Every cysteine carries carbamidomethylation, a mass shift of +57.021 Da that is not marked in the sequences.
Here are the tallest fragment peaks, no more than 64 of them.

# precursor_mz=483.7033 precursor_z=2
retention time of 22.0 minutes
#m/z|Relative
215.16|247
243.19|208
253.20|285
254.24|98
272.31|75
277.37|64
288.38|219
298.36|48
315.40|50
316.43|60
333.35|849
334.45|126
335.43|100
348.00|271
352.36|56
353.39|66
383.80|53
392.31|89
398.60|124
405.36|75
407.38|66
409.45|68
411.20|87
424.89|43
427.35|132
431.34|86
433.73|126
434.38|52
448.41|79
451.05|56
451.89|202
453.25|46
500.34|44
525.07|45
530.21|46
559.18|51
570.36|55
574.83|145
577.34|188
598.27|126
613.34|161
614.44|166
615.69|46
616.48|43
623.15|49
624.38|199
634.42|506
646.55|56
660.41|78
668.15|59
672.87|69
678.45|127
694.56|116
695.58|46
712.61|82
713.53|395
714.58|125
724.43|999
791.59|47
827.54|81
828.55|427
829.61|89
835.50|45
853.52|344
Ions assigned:
  333.35 y(2)
  448.41 y(3)
  577.34 y(4)
  724.43 y(5)
  853.52 y(6)
  427.35 y(6)++
  243.19 b(2)
  634.42 b(5)
  315.40 y(2)-H2O
  431.34 y(3)-NH3
  835.50 y(6)-H2O
Call: IEM[Oxidation]EDWK [99%]
PTMs: oxidation on M3 | Formula: C42H63N9O15S | Calculated monoisotopic mass: 965.4164 Da | Cleavages seen: 5 of 6 | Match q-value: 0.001 | Observed mass: 965.392 Da | Specificity: one end was not made by the enzyme | Stretches of unproven order: W6-K7

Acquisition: Derived from Homo sapiens. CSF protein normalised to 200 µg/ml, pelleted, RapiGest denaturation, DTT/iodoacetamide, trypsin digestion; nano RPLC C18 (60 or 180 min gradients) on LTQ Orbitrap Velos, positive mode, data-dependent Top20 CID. Sample conditions: material: cerebrospinal fluid; clinical group: pneumococcal meningitis; time: hospital admission, before antibiotics. The proteins had been digested by trypsin. Fragmentation was carried out by CID. The fragment scans are low resolution (about ±0.5 m/z).